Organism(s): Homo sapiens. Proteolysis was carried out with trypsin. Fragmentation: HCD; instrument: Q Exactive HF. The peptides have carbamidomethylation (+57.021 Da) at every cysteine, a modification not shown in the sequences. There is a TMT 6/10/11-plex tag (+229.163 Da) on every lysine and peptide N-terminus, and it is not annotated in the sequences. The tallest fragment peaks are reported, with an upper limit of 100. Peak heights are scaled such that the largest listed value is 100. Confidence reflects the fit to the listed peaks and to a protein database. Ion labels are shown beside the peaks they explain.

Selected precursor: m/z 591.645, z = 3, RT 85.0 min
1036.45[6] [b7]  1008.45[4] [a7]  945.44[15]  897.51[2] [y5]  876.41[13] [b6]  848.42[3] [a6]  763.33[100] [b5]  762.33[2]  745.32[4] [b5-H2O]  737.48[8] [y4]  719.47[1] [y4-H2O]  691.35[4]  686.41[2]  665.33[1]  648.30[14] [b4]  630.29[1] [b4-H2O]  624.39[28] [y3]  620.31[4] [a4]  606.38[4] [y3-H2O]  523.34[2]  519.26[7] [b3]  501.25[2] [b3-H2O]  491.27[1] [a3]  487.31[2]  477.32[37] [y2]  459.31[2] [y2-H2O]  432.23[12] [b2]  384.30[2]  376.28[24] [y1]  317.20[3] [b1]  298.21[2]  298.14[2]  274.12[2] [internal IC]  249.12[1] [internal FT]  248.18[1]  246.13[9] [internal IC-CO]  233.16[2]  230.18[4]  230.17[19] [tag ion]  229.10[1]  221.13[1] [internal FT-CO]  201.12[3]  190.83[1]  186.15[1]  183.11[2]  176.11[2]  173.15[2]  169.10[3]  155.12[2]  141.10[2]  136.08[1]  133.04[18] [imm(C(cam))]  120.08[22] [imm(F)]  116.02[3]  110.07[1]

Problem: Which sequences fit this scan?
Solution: {"SDSEDICLFTK": "99%"}

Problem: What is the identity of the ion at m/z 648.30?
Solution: The peak at m/z 648.30 belongs to b4, i.e. the first 4 residues (SDSE), charge 1+.